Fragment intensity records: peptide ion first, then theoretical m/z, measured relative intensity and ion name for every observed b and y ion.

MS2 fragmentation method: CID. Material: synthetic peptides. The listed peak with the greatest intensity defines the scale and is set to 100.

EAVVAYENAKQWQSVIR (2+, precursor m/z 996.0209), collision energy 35
	288.203/2 y2
	300.155/4 b3
	387.271/5 y3
	399.224/5 b4
	470.261/11 b5
	474.303/25 y4
	522.801/3 y8²⁺
	538.275/2 b10²⁺
	558.320/5 y9²⁺
	602.362/21 y5
	615.341/10 y10²⁺
	633.324/10 b6
	679.862/9 y11²⁺
	695.344/2 b12²⁺
	759.373/2 b13²⁺
	761.394/32 y12²⁺
	762.367/11 b7
	788.441/79 y6
	796.913/24 y13²⁺
	802.889/1 b14²⁺
	846.447/56 y14²⁺
	852.423/3 b15²⁺
	876.410/7 b8
	895.981/26 y15²⁺
	908.965/9 b16²⁺
	916.500/88 y7
	931.500/24 y16²⁺
	947.447/19 b9
	1044.595/63 y8
	1075.542/5 b10
	1115.632/100 y9
	1203.600/15 b11
	1229.675/51 y10
	1358.718/50 y11
	1389.680/8 b12
	1517.738/8 b13
	1521.781/38 y12
	1592.818/27 y13
	1691.886/4 y14
	1703.839/7 b15
	1816.923/10 b16

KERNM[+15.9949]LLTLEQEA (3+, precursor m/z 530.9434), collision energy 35
	219.098/3 y2
	258.145/4 b2
	347.156/2 y3
	414.246/1 b3
	451.250/6 b7²⁺
	476.199/3 y4
	501.774/100 b8²⁺
	558.316/8 b9²⁺
	589.283/1 y5
	622.837/39 b10²⁺
	675.324/8 b5
	686.866/77 b11²⁺
	690.330/2 y6
	731.864/16 y12²⁺
	751.388/74 b12²⁺
	803.415/2 y7

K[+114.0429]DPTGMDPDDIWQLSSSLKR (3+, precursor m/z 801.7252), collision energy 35
	295.685/1 y5²⁺
	303.214/1 y2
	339.201/1 y6²⁺
	358.172/48 b2
	395.743/2 y7²⁺
	416.298/2 y3
	430.184/1 b7²⁺
	455.225/3 b3
	459.772/2 y8²⁺
	478.711/1 b8²⁺
	503.330/9 y4
	536.224/2 b9²⁺
	552.812/6 y9²⁺
	556.273/9 b4
	590.362/9 y5
	593.738/3 b10²⁺
	609.354/12 y10²⁺
	613.294/6 b5
	650.280/2 b11²⁺
	666.867/15 y11²⁺
	677.394/19 y6
	724.381/4 y12²⁺
	743.319/9 b12²⁺
	744.334/16 b6
	772.907/100 y13²⁺
	790.478/19 y7
	807.349/1 b13²⁺
	830.420/14 y14²⁺
	859.361/19 b7
	863.891/2 b14²⁺
	895.941/13 y15²⁺
	907.407/4 b15²⁺
	918.537/11 y8
	924.451/46 y16²⁺
	950.923/2 b16²⁺
	956.414/2 b8
	974.975/16 y17²⁺
	994.439/4 b17²⁺
	1050.981/2 b18²⁺
	1071.441/4 b9
	1081.015/20 y19²⁺
	1104.616/9 y9
	1115.028/4 b19²⁺
	1186.468/4 b10
	1217.700/5 y10
	1299.552/4 b11
	1332.727/4 y11
	1544.807/14 y13

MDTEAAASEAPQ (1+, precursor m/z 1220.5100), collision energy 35
	444.209/1 y4
	531.241/2 y5
	548.202/1 b5
	602.278/2 y6
	619.239/2 b6
	673.315/1 y7
	690.276/10 b7
	744.352/1 y8
	777.308/3 b8
	906.351/20 b9
	977.388/100 b10
	1074.441/10 b11

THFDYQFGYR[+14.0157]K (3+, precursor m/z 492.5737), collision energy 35
	239.114/22 b2
	269.161/3 y4²⁺
	342.695/8 y5²⁺
	386.182/3 b3
	396.669/3 b6²⁺
	406.724/3 y6²⁺
	470.203/2 b7²⁺
	480.293/6 y3
	501.209/6 b4
	537.314/21 y4
	545.769/7 y8²⁺
	619.304/100 y9²⁺
	664.273/7 b5
	665.304/4 b10²⁺
	684.383/25 y5
	687.833/2 y10²⁺
	792.331/9 b6
	812.441/1 y6

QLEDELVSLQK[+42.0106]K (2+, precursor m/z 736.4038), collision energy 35
	242.150/2 b2
	317.218/8 y2
	371.193/3 b3
	445.277/16 y3
	486.219/2 b4
	558.361/14 y4
	615.262/5 b5
	645.393/100 y5
	663.351/6 b11²⁺
	672.374/12 y11²⁺
	744.461/28 y6
	827.415/20 b7
	857.545/16 y7
	914.447/4 b8
	986.588/7 y8
	1027.531/5 b9
	1101.615/10 y9
	1155.589/3 b10
	1230.658/12 y10
	1325.695/6 b11

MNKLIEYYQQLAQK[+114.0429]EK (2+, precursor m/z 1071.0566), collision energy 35
	374.186/7 b3
	487.270/32 b4
	518.293/24 y3
	528.265/2 b8²⁺
	543.799/2 y8²⁺
	600.354/32 b5
	625.330/2 y9²⁺
	646.352/18 y4
	656.324/2 b10²⁺
	706.862/2 y10²⁺
	717.389/48 y5
	729.396/23 b6
	748.384/2 b12²⁺
	771.383/3 y11²⁺
	812.414/8 b13²⁺
	827.925/4 y12²⁺
	830.473/34 y6
	884.467/6 y13²⁺
	892.460/28 b7
	933.483/7 b14²⁺
	948.515/28 y14²⁺
	958.532/32 y7
	998.004/25 b15²⁺
	1005.536/14 y15²⁺
	1055.523/23 b8
	1086.590/21 y8
	1183.582/20 b9
	1249.654/77 y9
	1311.640/18 b10
	1412.717/88 y10
	1424.724/31 b11
	1495.761/25 b12
	1541.759/100 y11
	1623.820/21 b13
	1654.844/50 y12
	1767.928/20 y13
	1865.958/7 b14